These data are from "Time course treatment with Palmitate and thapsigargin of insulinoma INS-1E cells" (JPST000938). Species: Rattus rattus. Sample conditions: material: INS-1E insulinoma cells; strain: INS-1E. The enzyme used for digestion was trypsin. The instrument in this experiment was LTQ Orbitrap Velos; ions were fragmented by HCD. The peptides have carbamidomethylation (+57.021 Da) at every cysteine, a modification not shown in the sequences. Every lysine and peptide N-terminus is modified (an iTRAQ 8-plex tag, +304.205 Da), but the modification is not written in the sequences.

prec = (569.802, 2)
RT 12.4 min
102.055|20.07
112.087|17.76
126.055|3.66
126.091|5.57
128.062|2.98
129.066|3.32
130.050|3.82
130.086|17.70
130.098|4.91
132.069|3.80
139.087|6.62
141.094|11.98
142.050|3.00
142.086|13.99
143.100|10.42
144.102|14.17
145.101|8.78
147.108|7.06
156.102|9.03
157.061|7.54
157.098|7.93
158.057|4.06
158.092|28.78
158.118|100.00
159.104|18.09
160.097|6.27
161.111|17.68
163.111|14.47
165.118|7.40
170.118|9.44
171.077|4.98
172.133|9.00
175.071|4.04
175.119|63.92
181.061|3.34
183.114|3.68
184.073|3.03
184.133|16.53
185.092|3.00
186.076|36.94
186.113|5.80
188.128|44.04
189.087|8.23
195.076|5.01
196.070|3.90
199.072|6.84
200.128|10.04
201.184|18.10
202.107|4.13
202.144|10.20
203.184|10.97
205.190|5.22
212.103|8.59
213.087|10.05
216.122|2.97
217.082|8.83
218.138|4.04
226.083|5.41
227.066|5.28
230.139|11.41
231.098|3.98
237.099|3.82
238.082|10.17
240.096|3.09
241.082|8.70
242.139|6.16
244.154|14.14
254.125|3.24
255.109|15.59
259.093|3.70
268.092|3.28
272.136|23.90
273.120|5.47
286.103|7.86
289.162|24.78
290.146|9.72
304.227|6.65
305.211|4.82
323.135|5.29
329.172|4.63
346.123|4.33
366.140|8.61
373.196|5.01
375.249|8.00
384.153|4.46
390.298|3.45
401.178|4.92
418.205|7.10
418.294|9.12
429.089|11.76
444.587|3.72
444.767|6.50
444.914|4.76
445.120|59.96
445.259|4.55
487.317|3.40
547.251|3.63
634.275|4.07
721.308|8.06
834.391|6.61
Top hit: ISSEENR
Assignment confidence: confident, 99%
Molecular formula: C39[13C]7H79N14[15N]O18
Explained intensity: 21%
Backbone bonds with an ion: 6 of 6
Precursor neutral mass: 1137.589 Da
Order not shown by the fragments: none
Annotation: imm E at 102.055, imm R-NH3 at 112.087, y1-NH3 at 158.092, y1 at 175.119, y2-NH3 at 272.136, y2 at 289.162, tag ion at 305.211, a1 at 390.298, y3-NH3 at 401.178, y3 at 418.205, b1 at 418.294, b2-H2O at 487.317, y4 at 547.251, y5 at 634.275, y6 at 721.308